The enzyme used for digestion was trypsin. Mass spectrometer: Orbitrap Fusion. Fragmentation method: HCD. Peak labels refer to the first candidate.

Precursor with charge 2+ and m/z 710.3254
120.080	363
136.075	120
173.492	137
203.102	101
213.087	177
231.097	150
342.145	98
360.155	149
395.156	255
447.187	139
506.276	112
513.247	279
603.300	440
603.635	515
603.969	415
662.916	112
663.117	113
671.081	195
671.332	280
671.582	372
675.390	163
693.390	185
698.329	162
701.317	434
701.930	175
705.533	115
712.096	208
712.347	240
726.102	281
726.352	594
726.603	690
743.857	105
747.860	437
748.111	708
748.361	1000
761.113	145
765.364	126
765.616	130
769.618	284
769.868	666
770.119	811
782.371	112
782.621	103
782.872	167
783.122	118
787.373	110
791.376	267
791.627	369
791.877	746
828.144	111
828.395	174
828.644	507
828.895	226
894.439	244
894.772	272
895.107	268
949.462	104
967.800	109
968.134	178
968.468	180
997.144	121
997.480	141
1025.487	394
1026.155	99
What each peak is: no ion series assigned
Proposed peptide: unknown